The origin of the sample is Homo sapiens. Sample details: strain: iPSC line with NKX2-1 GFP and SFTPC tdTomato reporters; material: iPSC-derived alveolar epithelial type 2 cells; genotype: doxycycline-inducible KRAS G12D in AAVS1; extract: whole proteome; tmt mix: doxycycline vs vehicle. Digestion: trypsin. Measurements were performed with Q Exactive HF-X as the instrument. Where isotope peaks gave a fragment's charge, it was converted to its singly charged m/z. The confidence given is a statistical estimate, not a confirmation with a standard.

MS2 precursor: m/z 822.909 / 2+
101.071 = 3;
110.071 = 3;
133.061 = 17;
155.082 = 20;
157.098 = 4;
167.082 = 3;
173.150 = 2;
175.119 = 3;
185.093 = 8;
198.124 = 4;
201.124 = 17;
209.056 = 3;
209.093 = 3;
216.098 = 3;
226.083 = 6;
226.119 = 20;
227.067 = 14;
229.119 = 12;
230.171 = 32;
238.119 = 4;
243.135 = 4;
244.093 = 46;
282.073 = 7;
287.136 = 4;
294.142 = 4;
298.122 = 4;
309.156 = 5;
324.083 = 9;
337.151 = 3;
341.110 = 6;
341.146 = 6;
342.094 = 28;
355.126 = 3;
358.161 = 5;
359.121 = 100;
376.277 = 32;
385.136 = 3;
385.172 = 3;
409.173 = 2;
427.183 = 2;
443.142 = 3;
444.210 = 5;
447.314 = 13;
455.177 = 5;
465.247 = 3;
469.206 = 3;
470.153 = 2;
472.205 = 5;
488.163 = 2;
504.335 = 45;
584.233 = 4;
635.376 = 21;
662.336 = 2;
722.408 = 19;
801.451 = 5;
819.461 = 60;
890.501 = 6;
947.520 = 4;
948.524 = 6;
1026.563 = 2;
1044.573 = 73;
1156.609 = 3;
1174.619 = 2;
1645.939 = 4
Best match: DQDLEPGAPSMGAK(tmt), probability 0.99
Modified residues: a TMT 6/10/11-plex tag on K14 | Molecular formula: C66[13C]4H114N17[15N]O25S | Calculated mass: 1643.8028 Da | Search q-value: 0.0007 | Taxon: Homo sapiens | Residues whose order the peaks leave open: D1-Q2
Matched peaks:
101.071 = 3 "imm. Q";
110.071 = 3 "?";
133.061 = 17 "?";
155.082 = 20 "int. PG";
157.098 = 4 "int. PS-CO";
167.082 = 3 "int. PS-H2O";
173.150 = 2 "?";
175.119 = 3 "?";
185.093 = 8 "int. PS";
198.124 = 4 "?";
201.124 = 17 "int. DL-CO";
209.056 = 3 "?";
209.093 = 3 "?";
216.098 = 3 "a2";
226.083 = 6 "b2-H2O";
226.119 = 20 "int. PGA";
227.067 = 14 "b2-NH3";
229.119 = 12 "int. DL";
230.171 = 32 "whole tag";
238.119 = 4 "?";
243.135 = 4 "int. LE";
244.093 = 46 "b2";
282.073 = 7 "?";
287.136 = 4 "?";
294.142 = 4 "?";
298.122 = 4 "?";
309.156 = 5 "?";
324.083 = 9 "?";
337.151 = 3 "?";
341.110 = 6 "b3-H2O";
341.146 = 6 "?";
342.094 = 28 "b3-NH3";
355.126 = 3 "?";
358.161 = 5 "int. DLE";
359.121 = 100 "b3";
376.277 = 32 "y1";
385.136 = 3 "?";
385.172 = 3 "?";
409.173 = 2 "?";
427.183 = 2 "?";
443.142 = 3 "?";
444.210 = 5 "a4";
447.314 = 13 "y2";
455.177 = 5 "b4-NH3";
465.247 = 3 "?";
469.206 = 3 "?";
470.153 = 2 "?";
472.205 = 5 "b4";
488.163 = 2 "?";
504.335 = 45 "y3";
584.233 = 4 "?";
635.376 = 21 "y4";
662.336 = 2 "?";
722.408 = 19 "y5";
801.451 = 5 "y6-H2O";
819.461 = 60 "y6";
890.501 = 6 "y7";
947.520 = 4 "y8";
948.524 = 6 "?";
1026.563 = 2 "y9-H2O";
1044.573 = 73 "y9";
1156.609 = 3 "?";
1174.619 = 2 "?";
1645.939 = 4 "?"